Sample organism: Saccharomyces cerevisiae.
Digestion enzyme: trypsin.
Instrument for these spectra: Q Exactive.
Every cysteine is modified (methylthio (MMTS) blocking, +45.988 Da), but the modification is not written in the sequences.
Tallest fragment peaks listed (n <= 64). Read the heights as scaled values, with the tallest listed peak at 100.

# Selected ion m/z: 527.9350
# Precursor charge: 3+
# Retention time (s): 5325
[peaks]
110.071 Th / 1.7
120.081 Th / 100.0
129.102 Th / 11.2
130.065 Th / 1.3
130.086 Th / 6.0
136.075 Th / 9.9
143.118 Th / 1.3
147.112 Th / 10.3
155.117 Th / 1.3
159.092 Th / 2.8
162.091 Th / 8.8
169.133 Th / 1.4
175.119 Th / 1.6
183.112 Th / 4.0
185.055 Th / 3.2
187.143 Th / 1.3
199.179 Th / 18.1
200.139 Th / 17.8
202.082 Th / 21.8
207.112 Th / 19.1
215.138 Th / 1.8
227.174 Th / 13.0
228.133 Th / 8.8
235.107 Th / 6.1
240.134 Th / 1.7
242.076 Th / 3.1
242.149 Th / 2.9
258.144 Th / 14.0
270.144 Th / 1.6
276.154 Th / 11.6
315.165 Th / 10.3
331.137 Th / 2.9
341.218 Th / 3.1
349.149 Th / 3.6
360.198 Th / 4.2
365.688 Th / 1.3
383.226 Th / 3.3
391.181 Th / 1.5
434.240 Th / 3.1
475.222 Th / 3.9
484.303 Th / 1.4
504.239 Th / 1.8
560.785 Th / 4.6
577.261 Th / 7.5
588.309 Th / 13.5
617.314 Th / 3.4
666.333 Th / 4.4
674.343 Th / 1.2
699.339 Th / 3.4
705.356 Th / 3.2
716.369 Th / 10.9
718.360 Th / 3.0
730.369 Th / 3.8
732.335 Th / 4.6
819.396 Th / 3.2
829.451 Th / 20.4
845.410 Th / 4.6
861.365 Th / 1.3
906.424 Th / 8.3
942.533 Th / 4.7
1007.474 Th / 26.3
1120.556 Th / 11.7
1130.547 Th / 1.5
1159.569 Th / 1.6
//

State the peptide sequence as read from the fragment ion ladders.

With m/z 527.9350 and charge 3+, the precursor has a neutral mass of 1580.783 Da.

y series read C-terminus first; origin at water plus a proton (19.018):
y1 147.112: +128.094 = K
y2 276.154: +129.042 = E
y3 391.181: +115.027 = D
y4 577.261: +186.080 = W
y5 705.356: +128.095 = K
y6 819.396: +114.040 = N
y7 906.424: +87.028 = S
y8 1007.474: +101.050 = T
y9 1120.556: +113.082 = L/I
Taking the last y ion from MH+ leaves 461.23 = an unresolved gap

b series, read from the N-terminus, starting from a proton (1.007):
b2 235.107: +234.100 = perhaps A + Y, or F + S, or H + P (order unknown)
b3 349.149: +114.042 = N

From b 349.149, y 1120.556 and the neutral mass: 113.09 = L/I

The steps fix <gap 234.100>NLLTSNKWDEK, where a mass stands for residues that they leave open. L is written for L/I.

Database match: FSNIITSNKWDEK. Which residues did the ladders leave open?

- FS: calculated 234.100, observed 234.100
The whole peptide comes to 1580.783 Da, against 1580.783 measured.

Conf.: 0.99
Assigned peaks:
  120.081 imm(F)
  129.102 y1-18
  130.086 y1-17
  147.112 y1
  159.092 imm(W)
  187.143 int(IT-28)
  199.179 int(II-28)
  200.139 int(NI-28)
  202.082 int(SN)
  207.112 a2
  215.138 int(IT)
  227.174 int(II)
  228.133 int(NI)
  235.107 b2
  258.144 y2-18
  276.154 y2
  315.165 int(SNI)
  331.137 b3-18
  341.218 int(NII)
  349.149 b3
  391.181 y3
  504.239 y8(2+)
  560.785 y9(2+)
  577.261 y4
  674.343 y11(2+)
  705.356 y5
  819.396 y6
  906.424 y7
  1007.474 y8
  1120.556 y9